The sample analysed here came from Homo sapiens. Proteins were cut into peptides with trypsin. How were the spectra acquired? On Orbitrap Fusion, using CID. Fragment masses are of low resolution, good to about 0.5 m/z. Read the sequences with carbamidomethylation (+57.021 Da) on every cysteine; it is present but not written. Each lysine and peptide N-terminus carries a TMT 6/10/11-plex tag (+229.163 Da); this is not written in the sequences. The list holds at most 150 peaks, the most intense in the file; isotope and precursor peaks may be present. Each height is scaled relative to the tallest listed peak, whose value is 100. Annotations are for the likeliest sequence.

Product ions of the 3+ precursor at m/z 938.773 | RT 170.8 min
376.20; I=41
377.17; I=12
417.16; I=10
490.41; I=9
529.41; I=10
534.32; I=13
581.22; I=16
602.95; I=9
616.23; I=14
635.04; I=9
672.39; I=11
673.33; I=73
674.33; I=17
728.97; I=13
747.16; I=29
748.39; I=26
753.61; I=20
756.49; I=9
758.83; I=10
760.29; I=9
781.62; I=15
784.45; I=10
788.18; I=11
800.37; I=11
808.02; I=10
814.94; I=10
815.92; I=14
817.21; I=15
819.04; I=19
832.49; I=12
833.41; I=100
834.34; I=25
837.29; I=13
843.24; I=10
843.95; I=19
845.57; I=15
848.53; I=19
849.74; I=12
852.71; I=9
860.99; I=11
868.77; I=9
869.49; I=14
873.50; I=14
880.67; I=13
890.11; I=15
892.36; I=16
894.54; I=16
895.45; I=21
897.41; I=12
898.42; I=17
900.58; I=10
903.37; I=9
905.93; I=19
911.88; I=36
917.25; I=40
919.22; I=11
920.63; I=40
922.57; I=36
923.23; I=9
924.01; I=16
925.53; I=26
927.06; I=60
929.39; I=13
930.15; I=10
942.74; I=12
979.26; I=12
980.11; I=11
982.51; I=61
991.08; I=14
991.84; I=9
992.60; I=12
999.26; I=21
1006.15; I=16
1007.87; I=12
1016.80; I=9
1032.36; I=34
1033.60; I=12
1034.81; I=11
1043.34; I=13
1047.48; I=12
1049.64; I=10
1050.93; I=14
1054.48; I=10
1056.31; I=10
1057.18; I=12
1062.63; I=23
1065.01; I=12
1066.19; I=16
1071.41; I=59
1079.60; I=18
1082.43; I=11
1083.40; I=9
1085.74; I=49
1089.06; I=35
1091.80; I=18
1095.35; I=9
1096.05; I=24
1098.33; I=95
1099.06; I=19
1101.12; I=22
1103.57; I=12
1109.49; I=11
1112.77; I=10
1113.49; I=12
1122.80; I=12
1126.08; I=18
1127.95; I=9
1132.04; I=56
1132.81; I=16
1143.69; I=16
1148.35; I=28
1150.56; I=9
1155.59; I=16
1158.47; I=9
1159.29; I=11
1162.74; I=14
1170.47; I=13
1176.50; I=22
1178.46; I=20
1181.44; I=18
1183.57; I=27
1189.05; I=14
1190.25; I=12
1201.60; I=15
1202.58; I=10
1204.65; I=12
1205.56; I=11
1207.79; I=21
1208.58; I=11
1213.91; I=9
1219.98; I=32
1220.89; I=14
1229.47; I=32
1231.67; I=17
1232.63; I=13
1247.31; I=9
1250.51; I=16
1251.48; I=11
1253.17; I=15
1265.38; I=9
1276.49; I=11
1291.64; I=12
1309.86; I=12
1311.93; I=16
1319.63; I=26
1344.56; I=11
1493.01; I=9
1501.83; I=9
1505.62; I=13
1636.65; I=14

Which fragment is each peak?
- 376.20: y1 +K
- 673.33: y4 +PEA
- 833.41: y5 +C
- 1178.46: y8 +DTE
- 1006.15: y15 2+
- 616.23: b4
- 1032.36: b8
- 1103.57: b9 +A
- 602.95: b10 2+ +T
- 1319.63: b11 +D
- 1505.62: b12 +W
- 1636.65: b13 +M
- 819.04: b13 2+
- 927.06: b15 2+ +DT
- 1071.41: b17 2+ +EC
- 1219.98: b20 2+ +PEA
- 982.51: b16-H2O 2+
- 377.17: y1 iso1
- 674.33: y4 iso1
- 834.34: y5 iso1

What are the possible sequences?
{"GESLMGEVATDWMDTECPEAK": 0.99}

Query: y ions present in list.
y1, y4, y5, y8 and y15.

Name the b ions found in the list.
b4, b8, b9, b10, b11, b12, b13, b15, b17 and b20.